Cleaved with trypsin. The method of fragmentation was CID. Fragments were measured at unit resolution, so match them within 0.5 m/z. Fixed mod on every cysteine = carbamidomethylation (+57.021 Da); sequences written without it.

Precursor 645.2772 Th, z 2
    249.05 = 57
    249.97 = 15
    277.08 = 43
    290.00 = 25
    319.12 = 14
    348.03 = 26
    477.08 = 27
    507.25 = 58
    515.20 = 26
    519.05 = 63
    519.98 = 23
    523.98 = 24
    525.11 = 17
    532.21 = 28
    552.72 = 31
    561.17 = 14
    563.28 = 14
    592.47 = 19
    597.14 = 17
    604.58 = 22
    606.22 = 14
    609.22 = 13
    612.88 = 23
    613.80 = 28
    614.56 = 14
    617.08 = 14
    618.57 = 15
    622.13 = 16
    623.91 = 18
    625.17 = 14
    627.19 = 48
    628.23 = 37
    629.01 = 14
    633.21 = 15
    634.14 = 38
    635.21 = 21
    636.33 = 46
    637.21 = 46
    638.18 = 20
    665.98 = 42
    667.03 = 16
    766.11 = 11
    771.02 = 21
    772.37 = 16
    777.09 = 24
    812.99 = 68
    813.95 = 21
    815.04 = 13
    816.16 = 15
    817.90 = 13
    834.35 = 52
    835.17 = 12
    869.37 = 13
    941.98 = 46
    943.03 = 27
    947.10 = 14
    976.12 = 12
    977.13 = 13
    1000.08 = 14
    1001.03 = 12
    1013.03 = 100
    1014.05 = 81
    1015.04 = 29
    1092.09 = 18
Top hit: YLAEFM[+15.9949]GGDDR
Probability: 0.99
Other possibilities: none found
Matched intensity: 47%; Measured neutral mass: 1288.540 Da
Labelled peaks:
249.05: a2
277.08: b2
290.00: y2
348.03: b3
477.08: b4
507.25: y9++
519.05: y5
519.98: y5 isotope
606.22: b5-H2O
636.33: prec-H2O++
665.98: y6
667.03: y6 isotope
771.02: b6
812.99: y7
813.95: y7 isotope
941.98: y8
943.03: y8 isotope
1000.08: b9
1013.03: y9
1014.05: y9 isotope